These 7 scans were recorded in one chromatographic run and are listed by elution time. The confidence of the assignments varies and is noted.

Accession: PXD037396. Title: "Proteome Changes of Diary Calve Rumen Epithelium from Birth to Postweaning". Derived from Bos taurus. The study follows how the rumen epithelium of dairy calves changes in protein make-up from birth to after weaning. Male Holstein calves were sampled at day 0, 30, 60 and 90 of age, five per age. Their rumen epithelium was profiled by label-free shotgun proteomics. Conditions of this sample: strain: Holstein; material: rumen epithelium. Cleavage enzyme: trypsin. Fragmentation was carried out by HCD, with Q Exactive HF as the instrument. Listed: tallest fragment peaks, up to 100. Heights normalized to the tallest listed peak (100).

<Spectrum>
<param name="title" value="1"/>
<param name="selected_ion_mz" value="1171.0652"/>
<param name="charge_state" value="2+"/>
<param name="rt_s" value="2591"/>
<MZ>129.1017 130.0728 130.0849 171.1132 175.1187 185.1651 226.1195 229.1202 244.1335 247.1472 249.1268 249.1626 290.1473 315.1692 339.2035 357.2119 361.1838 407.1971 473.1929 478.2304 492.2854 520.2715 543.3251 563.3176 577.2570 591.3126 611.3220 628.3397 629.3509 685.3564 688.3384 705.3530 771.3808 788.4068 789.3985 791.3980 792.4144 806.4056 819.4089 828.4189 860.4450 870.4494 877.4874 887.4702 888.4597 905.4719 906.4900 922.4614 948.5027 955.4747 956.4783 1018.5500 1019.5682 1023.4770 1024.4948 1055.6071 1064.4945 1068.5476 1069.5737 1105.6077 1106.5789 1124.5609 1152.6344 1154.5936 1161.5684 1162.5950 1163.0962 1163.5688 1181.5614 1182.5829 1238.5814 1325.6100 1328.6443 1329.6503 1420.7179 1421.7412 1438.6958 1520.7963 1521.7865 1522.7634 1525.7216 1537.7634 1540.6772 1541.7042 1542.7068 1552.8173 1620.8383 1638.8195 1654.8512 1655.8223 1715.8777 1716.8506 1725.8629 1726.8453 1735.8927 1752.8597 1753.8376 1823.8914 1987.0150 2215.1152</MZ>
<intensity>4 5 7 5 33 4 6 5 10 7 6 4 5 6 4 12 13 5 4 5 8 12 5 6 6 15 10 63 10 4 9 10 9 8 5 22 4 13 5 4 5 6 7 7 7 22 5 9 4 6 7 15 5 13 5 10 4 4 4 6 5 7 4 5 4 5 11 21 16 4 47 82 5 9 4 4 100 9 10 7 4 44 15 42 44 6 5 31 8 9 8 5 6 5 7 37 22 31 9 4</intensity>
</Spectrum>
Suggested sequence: LVSEGQALPDMEIHLQTDADR picked at isotope +3 (less likely) or LVSEGQALPDMEIHLQ[Deamidated]TDADR picked at isotope +2 (less likely)
Ion assignments (best match): 175.1187 (y1), 1540.6772 (y13), 361.1838 (y3), 1329.6503 (y11 13C), 956.4783 (y8 13C), 877.4874 (b9-H2O), 955.4747 (y8), 577.2570 (y5), 290.1473 (y2), 1328.6443 (y11), 685.3564 (b7), 185.1651 (a2), 1068.5476 (y9)

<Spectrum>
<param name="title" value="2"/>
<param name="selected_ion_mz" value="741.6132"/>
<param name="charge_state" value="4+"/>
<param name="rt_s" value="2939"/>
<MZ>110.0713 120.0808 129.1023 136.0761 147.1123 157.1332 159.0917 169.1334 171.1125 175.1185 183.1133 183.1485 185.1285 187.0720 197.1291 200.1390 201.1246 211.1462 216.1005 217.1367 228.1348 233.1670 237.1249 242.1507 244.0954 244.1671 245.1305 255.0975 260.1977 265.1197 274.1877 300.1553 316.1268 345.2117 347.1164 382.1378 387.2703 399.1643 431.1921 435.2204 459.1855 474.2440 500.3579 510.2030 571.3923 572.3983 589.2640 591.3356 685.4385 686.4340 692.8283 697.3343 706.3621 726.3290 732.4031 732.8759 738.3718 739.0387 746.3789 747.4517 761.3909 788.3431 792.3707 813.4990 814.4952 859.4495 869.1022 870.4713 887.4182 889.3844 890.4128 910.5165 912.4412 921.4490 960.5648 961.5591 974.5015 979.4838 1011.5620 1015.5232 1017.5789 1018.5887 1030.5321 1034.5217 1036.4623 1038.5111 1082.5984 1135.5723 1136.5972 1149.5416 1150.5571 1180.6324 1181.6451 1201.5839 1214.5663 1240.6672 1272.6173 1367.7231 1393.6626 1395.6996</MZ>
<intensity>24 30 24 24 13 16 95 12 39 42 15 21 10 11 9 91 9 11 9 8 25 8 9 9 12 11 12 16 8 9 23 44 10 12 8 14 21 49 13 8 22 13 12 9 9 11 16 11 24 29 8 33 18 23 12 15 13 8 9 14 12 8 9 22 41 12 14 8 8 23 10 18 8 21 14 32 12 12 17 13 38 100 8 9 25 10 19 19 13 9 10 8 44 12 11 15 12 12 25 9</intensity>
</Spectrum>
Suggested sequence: NIMDLYHQTEPVKPFLFYHDQNGR picked at isotope +1 (almost certain)
Ion assignments: 200.1390 (a2), 175.1185 (y1), 697.3343 (y11²⁺), 120.0808 (F immonium), 228.1348 (b2), 1393.6626 (y11), 1036.4623 (y8), 136.0761 (Y immonium), 110.0713 (H immonium), 726.3290 (y6), 889.3844 (y7), 589.2640 (y5), 474.2440 (y4), 738.3718 (y18³⁺), 761.3909 (y12²⁺), 859.4495 (y14²⁺), 974.5015 (y16²⁺), 1038.5111 (y17²⁺), 1149.5416 (y9), 746.3789 (b18³⁺), 912.4412 (y22³⁺), 887.4182 (b7)

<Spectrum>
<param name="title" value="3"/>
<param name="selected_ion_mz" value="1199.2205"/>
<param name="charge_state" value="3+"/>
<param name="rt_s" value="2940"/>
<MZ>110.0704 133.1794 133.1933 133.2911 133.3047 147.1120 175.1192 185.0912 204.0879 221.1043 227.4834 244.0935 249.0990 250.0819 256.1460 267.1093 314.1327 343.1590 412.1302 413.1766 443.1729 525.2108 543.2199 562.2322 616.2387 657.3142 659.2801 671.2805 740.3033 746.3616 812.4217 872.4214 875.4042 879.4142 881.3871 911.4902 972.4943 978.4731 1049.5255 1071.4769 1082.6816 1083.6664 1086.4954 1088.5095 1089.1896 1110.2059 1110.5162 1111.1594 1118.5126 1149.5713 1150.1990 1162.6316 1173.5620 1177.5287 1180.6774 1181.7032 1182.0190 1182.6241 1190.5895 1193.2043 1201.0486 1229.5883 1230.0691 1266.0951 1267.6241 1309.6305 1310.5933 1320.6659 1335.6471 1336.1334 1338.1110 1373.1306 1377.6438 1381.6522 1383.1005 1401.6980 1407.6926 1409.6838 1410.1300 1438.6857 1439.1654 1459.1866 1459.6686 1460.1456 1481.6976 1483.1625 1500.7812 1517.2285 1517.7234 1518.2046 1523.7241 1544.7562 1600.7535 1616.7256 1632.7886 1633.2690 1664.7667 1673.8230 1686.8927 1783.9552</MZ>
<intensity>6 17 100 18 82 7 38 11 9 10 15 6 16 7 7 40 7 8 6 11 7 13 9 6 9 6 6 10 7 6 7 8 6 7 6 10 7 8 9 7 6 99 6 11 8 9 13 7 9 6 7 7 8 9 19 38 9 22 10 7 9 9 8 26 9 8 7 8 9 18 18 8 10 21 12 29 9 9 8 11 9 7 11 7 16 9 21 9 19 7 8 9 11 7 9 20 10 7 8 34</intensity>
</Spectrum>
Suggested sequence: TTEETASLSGSPAQSSC[Carbamidomethyl]QVEHSSALAVEELGFER picked at isotope +1 (highly likely)
Ion assignments: 175.1192 (y1), 1266.0951 (y23²⁺), 1381.6522 (y26²⁺), 1517.7234 (y29²⁺ 13C), 1338.1110 (y25²⁺), 1481.6976 (y28²⁺), 185.0912 (b2-H2O), 1088.5095 (y31³⁺), 1407.6926 (y13), 1517.2285 (y29²⁺), 1544.7562 (y14), 1049.5255 (y9), 1320.6659 (y12), 978.4731 (y8), 1373.1306 (y26-NH3²⁺), 1309.6305 (y24²⁺), 1673.8230 (y15), 879.4142 (y7), 1193.2043 (prec-NH3³⁺), 1162.6316 (y10), 314.1327 (b3-H2O), 443.1729 (b4-H2O), 562.2322 (b5), 110.0704 (H immonium)

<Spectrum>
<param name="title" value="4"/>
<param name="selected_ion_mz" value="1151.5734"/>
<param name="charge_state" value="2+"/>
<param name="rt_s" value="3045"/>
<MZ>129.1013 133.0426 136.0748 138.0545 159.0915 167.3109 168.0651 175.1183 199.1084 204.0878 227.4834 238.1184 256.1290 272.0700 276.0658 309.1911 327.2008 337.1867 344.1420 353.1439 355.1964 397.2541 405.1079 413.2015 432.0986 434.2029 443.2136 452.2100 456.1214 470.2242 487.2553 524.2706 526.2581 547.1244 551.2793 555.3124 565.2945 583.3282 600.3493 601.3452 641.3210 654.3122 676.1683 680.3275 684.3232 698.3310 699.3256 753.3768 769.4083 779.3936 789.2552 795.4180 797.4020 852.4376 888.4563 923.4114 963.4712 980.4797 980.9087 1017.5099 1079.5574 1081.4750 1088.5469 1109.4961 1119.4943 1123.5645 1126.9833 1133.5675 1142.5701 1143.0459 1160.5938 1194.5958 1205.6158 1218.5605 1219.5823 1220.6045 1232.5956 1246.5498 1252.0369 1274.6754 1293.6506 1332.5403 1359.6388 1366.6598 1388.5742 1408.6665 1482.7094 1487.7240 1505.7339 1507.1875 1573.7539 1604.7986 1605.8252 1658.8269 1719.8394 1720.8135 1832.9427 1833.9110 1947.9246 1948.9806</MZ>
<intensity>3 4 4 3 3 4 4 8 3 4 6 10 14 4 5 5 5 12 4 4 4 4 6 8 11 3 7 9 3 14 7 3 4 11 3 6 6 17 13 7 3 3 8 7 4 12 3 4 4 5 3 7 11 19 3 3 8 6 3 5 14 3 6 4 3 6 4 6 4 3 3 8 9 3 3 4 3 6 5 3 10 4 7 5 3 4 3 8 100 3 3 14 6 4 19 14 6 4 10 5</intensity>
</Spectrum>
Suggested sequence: GPKVDIDAPDVDVQGPDWHLK picked at isotope +1 (almost certain)
Ion assignments: 1505.7339 (y13), 852.4376 (y7), 583.3282 (y4), 1079.5574 (y9), 1293.6506 (y11), 1487.7240 (y13-H2O), 1194.5958 (y10), 963.4712 (y8-NH3), 795.4180 (y6), 443.2136 (internal VDID), 980.4797 (y8), 779.3936 (b8-NH3), 753.3768 (y13²⁺), 344.1420 (internal DID), 1408.6665 (y12), 1142.5701 (prec-NH3²⁺), 397.2541 (y3), 159.0915 (W immonium), 129.1013 (y1-H2O)

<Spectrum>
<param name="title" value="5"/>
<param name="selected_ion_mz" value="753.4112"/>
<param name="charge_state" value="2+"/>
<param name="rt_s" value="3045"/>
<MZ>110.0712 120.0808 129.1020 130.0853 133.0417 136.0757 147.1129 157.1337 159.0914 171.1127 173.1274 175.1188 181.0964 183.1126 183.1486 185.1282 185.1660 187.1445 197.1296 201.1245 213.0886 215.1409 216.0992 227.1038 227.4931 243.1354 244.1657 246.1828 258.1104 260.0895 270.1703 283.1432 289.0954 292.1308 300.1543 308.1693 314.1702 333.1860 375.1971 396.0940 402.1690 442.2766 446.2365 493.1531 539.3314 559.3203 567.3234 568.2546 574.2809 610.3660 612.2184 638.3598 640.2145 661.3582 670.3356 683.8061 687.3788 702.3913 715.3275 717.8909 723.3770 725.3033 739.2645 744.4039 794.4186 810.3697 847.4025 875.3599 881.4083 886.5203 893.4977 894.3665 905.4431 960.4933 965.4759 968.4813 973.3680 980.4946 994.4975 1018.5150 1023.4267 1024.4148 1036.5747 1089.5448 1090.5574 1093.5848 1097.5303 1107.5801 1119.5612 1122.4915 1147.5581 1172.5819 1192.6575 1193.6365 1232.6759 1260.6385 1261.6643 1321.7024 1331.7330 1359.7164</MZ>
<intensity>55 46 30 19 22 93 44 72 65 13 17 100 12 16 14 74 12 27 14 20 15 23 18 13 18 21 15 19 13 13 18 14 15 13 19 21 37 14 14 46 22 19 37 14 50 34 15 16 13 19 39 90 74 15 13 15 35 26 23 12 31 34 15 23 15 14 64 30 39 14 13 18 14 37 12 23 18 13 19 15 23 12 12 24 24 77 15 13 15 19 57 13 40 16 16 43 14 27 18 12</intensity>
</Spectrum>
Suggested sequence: ALEVGGDLQLELVK with a sodium ion in place of a proton (+21.982 Da); the site is not settled (highly likely)
Ion assignments: 1093.5848 (y10), 185.1282 (b2), 157.1337 (a2), 1147.5581 (b11), 147.1129 (y1), 1260.6385 (b12), 1192.6575 (y11), 314.1702 (b3), 129.1020 (y1-H2O), 1321.7024 (y12), 744.4039 (prec-H2O²⁺), 130.0853 (y1-NH3), 246.1828 (y2), 661.3582 (y12²⁺), 1018.5150 (b10), 1119.5612 (a11), 905.4431 (b9), 1359.7164 (b13), 1036.5747 (y9), 717.8909 (y13²⁺)

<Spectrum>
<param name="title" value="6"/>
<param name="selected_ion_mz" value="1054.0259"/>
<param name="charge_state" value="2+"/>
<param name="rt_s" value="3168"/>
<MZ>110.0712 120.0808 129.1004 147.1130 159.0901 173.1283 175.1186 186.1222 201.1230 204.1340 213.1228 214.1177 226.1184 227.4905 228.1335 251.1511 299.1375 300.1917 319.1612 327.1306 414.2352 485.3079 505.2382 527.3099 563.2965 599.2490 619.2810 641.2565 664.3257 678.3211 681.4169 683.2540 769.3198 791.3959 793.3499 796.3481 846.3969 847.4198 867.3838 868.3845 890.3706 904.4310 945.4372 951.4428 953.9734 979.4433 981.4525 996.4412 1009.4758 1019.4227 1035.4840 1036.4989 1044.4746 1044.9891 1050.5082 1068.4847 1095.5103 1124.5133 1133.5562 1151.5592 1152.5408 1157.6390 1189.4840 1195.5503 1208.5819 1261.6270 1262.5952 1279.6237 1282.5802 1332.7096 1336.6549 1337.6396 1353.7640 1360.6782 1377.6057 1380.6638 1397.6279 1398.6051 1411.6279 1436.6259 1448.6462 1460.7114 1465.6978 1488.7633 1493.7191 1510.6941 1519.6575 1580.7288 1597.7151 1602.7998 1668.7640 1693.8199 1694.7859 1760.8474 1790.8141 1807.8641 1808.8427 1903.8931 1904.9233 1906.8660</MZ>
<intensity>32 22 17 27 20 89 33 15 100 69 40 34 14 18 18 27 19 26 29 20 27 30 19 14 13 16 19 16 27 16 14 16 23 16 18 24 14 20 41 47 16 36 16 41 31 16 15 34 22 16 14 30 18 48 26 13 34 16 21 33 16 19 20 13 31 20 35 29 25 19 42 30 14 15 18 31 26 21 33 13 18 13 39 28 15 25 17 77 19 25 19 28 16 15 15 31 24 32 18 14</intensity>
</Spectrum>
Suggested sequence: no peptide assigned

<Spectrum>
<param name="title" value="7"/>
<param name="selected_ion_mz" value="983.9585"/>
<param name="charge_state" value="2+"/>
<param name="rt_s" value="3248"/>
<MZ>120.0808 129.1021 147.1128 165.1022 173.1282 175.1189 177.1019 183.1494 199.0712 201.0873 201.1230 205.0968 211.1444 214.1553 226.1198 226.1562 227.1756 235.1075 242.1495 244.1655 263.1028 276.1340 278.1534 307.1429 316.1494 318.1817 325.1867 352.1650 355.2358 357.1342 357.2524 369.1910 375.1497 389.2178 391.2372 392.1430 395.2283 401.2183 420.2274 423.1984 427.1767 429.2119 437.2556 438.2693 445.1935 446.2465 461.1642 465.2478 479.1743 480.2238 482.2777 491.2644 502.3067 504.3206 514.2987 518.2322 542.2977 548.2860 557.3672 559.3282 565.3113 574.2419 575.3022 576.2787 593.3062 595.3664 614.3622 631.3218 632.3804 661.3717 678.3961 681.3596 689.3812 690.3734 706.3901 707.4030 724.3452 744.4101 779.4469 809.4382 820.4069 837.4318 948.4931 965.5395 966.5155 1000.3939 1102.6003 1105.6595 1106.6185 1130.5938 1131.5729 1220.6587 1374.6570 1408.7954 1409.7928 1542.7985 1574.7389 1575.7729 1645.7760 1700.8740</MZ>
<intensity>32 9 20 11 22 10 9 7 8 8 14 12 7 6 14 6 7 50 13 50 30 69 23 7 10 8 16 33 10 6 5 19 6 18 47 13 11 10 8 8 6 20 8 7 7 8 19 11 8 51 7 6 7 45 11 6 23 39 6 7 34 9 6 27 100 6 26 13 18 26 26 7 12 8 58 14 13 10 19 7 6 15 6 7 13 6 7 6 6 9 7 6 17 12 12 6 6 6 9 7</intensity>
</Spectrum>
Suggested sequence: DFESIDESEDIESLIPK picked at isotope +1 (highly likely)
Ion assignments: 235.1075 (a2), 244.1655 (y2), 120.0808 (F immonium), 263.1028 (b2), 147.1128 (y1), 461.1642 (b4-H2O), 1374.6570 (y12), 392.1430 (b3), 129.1021 (y1-H2O), 1130.5938 (y10), 574.2419 (b5-H2O), 479.1743 (b4), 557.3672 (y5), 226.1562 (y2-H2O), 357.2524 (y3)